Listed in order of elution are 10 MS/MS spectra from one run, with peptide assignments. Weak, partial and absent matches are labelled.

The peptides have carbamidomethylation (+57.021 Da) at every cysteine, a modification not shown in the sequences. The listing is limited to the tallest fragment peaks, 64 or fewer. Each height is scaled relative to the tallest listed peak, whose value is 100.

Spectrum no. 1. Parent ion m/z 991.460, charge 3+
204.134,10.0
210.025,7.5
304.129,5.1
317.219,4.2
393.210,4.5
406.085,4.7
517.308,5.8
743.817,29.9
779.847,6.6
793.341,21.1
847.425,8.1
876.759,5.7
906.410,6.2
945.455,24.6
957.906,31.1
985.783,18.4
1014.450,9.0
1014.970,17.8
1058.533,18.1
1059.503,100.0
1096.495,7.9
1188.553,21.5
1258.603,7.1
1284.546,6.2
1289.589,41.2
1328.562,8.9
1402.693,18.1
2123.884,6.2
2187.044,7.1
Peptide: SAIGEGMTREDHSDVSNQLYACYAIGK
Confidence: 0.90
Modifications: only the fixed ones
Chemical formula: C124H194N36O45S2
Protein's organism: Caenorhabditis elegans
Order not shown by the fragments: S1-H12, S13-D14, S16-Q18, Y20-A24, G26-K27
Annotated peaks:
ion	m/z
b18 2+	957.906
b14 2+	743.817
y8	945.455
b15 2+	793.341
precursor-NH3 3+	985.783
y9	1058.533
y2	204.134
b19 2+	1014.450
b24 2+	1328.562
b12	1284.546
y3	317.219

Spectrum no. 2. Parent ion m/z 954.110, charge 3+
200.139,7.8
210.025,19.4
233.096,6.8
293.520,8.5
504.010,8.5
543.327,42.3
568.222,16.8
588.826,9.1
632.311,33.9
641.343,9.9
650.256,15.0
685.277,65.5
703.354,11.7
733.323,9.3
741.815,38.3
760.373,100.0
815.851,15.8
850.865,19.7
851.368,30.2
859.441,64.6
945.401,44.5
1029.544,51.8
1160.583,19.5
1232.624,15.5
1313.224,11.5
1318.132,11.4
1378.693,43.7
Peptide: FSHDSDADTAHNAIFAMGLVGAGTNNAR
Confidence: 0.90
Modifications: none
Chemical formula: C120H182N38O42S
Protein's organism: Caenorhabditis elegans
Order not shown by the fragments: F1-A13, F15-A16, G18-L19, G23-R28
Annotated peaks:
ion	m/z
y8	760.373
b13 2+	685.277
y9	859.441
y11	1029.544
y14	1378.693
b14 2+	741.815
y6	632.311
b16 2+ isotope	851.368
b16 2+	850.865
y12	1160.583
y7	703.354

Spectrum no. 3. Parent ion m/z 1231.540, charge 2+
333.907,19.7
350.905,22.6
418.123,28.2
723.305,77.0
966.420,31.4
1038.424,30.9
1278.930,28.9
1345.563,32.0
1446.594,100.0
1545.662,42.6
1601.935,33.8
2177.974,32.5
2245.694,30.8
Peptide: LVSSPCCIVTSEYGWSANM[+15.9949]ER
Confidence: 0.90
Modifications: oxidation on M19
Chemical formula: C103H160N28O36S3
Protein's organism: Caenorhabditis elegans
Order not shown by the fragments: L1-S4, P5-I8, S11-Y13, G14-W15, S16-R21
Annotated peaks:
ion	m/z
y12	1446.594
y6	723.305
y13	1545.662
y11	1345.563
y8	966.420
y17 2+	1038.424
internal PCC	418.123

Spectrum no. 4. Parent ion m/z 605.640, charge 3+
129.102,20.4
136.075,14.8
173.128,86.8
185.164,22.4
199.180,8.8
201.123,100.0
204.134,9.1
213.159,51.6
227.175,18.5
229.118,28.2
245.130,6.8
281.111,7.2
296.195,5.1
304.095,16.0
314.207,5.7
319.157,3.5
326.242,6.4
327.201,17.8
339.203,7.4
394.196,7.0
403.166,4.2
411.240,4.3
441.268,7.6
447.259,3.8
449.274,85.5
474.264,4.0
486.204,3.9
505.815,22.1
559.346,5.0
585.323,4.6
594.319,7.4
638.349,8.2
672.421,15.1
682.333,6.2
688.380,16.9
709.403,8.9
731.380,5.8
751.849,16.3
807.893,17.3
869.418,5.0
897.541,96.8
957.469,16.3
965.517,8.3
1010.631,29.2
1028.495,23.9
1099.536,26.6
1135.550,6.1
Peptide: ISIGMDVAASEFFKDGK
Confidence: 0.99
Modifications: none
Chemical formula: C81H127N19O26S
Protein's organism: Caenorhabditis elegans
Order not shown by the fragments: I1-S2, G4-V7, S10-F12, G16-K17
Annotated peaks:
ion	m/z
b2	201.123
a2	173.128
y10	1099.536
y9	1028.495
y1-H2O	129.102
y15 2+	807.893
y8	957.469
internal GMD	304.095
y2	204.134
y5	594.319
b3	314.207
b3-H2O	296.195
internal GMDV	403.166
y4	447.259
y3	319.157

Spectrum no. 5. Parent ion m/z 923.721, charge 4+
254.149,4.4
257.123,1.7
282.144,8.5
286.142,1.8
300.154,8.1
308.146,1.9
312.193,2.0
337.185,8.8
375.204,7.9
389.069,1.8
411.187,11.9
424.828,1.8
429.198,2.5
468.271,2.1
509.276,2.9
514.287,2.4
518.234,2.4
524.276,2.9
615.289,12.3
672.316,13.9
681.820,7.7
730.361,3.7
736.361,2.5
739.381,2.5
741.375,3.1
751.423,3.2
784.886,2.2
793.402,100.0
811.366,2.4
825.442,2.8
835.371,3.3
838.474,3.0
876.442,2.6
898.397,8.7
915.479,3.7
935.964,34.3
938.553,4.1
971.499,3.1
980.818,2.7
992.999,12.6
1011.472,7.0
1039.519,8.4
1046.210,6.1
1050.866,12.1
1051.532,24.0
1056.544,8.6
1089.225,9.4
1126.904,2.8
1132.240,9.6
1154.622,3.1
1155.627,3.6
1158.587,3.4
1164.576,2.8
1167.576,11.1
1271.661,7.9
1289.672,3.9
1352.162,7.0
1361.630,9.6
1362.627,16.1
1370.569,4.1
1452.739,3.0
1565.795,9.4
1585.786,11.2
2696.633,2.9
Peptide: EAVELPLTHGELYQQIGIDPPRGVLMYGPPGCGK
Confidence: 0.90
Modifications: only the fixed ones
Chemical formula: C165H259N43O49S2
Protein's organism: Caenorhabditis elegans
Order not shown by the fragments: E1-A2, P6-L7, T8-G10, E11-L12, Q15-I16, G17-D19, P20-M26, P30-K34
Annotated peaks:
ion	m/z
y15 2+	793.402
y18 2+	935.964
y7	672.316
y6	615.289
y29 3+	1050.866
b4-H2O	411.187
y15	1585.786
y20 2+	1056.544
b3-H2O	282.144
b3	300.154
b12-H2O	1271.661
b12	1289.672
b11-H2O	1158.587
y8	835.371
b13	1452.739
b10 2+	524.276
y32 3+	1164.576
y27 3+	980.818
b4	429.198
y14-NH3 2+	736.361
y5	518.234
y15-NH3 2+	784.886
internal PLT	312.193
y6 2+	308.146
internal QQ	257.123

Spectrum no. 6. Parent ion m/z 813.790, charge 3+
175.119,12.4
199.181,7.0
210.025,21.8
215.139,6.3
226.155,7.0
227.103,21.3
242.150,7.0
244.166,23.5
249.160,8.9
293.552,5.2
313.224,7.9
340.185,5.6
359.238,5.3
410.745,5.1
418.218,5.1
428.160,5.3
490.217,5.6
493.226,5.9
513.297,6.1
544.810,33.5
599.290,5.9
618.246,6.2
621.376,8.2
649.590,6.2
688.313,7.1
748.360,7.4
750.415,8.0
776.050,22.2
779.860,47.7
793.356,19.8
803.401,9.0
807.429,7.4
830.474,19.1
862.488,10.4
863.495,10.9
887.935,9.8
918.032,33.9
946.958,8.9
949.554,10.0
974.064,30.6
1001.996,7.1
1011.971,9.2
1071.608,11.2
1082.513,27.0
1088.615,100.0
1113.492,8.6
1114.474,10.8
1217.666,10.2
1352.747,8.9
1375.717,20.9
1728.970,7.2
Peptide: KLAPPMVTLLSAEPEIQYVALR
Confidence: 0.90
Modifications: none
Chemical formula: C112H187N27O31S
Protein's organism: Caenorhabditis elegans
Order not shown by the fragments: K1-A3, P4-L10, S11-A12, P14-Q17, Y18-V19, A20-L21
Annotated peaks:
ion	m/z
y9	1088.615
y9 2+	544.810
y12	1375.717
y1	175.119
y10	1217.666
y5	621.376
b3	313.224
internal PEI	340.185
y3	359.238
b8-H2O 2+	410.745

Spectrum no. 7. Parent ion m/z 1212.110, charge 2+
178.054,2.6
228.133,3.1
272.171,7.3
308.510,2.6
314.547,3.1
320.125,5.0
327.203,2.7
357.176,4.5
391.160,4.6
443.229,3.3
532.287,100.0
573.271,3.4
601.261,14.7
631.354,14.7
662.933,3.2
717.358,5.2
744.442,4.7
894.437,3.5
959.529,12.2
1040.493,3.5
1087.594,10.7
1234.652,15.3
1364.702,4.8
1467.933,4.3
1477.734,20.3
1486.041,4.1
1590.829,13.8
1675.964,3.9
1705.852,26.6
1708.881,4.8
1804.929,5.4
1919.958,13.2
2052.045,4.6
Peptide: FDGALNVDLNEFQTNLVPYPR with an M+1 precursor
Confidence: 0.90
Modifications: none
Chemical formula: C110H164N28O34
Order not shown by the fragments: F1-G3, L5-N6, N10-E11, T14-N15, P18-Y19, P20-R21
Annotated peaks:
ion	m/z
y4	532.287
y14	1705.852
y12	1477.734
y10	1234.652
y5	631.354
b6-NH3	601.261
y13	1590.829
y8	959.529
y9	1087.594
y2	272.171
y15	1804.929
b7	717.358
b3	320.125
y6	744.442
b4	391.160
internal LNE	357.176
y15-NH3 2+	894.437
internal LN	228.133
internal LNV	327.203

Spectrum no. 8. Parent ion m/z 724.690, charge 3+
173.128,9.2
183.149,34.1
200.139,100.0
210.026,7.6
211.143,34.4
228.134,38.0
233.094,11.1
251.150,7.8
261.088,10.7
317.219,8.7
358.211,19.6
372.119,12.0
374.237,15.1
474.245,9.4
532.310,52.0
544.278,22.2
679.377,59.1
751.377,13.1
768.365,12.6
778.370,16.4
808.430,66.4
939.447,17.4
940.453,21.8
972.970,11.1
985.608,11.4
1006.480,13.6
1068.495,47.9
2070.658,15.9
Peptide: NLPIFADSFVEMEFGTGAVK
Confidence: 0.90
Modifications: none
Chemical formula: C100H150N22O30S
Protein's organism: Caenorhabditis elegans
Order not shown by the fragments: N1-L2, P3-V10, G15-T16, A18-K20
Annotated peaks:
ion	m/z
a2	200.139
y8	808.430
y7	679.377
y6	532.310
y10	1068.495
b2	228.134
internal LP	211.143
internal LP-CO	183.149
internal PIFAD	544.278
internal PIF	358.211
y9	939.447
y4	374.237
y18 2+	972.970
internal EM-CO	233.094
internal EM	261.088
y3	317.219

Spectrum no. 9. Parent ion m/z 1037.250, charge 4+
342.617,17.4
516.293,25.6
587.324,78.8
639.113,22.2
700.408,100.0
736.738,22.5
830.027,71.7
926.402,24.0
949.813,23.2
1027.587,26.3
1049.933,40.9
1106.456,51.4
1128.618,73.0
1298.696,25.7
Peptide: SANKEIYCHMTCATDTTNIQFVFDAVTDVIIANNLR
Confidence: 0.60
Annotated peaks:
ion	m/z
y6	700.408
y5	587.324
b18 2+	1049.933
y9	1027.587
y4	516.293

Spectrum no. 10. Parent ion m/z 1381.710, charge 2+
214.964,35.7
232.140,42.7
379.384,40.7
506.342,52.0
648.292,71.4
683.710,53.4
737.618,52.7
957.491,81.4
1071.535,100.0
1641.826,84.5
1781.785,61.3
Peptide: LYDLFIAVDATQVEINPLVETADGR
Confidence: 0.60
Annotated peaks:
ion	m/z
y10	1071.535
y15	1641.826
y9	957.491
y6	648.292
y2	232.140

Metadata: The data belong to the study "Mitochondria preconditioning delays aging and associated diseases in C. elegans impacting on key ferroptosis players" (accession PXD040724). The sample derives from Caenorhabditis elegans. Sample conditions: material: whole worms; extract: tryptic digest of worm lysate. Proteolysis: trypsin. Instrument used: Q Exactive.